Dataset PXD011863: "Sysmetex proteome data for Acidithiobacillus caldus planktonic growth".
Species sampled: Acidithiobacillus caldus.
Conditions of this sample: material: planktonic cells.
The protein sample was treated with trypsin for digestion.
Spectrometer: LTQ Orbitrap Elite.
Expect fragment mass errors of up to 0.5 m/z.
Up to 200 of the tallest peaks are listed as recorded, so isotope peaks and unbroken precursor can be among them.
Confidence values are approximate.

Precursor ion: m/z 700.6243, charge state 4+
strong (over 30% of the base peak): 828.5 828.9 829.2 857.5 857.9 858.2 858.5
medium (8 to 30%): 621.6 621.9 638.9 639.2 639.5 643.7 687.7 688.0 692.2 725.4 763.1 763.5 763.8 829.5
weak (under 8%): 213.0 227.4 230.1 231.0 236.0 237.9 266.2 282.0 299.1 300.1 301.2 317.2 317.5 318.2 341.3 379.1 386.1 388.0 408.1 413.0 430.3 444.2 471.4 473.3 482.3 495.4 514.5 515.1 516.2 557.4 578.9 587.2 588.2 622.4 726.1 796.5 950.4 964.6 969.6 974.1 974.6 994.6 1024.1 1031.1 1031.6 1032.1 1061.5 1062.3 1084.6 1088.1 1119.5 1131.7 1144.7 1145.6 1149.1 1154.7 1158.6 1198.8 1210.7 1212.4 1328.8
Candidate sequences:
1) TQSPVLLNPQVHVTEEAPAETVQRR	strong
PTMs: none; Chemical formula: C120H199N37O40; Precursor error: +0.2 ppm; Matched intensity: 30%; Bonds covered: 7 of 24; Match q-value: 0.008; Species: Acidithiobacillus caldus; Residues whose order the peaks leave open: T1-Q2, P4-V5, P9-E15, E16-R25
Ion assignments: 857.5 is y23+++, 828.9 is y22+++, 643.7 is y11++ or y17-H2O+++, 688.0 is y18+++, 725.4 is y19+++, 763.1 is y20+++, 230.1 is b2, 317.2 is b3, 578.9 is y10++, 299.1 is b3-H2O, 974.1 is y17++, 1031.1 is y18++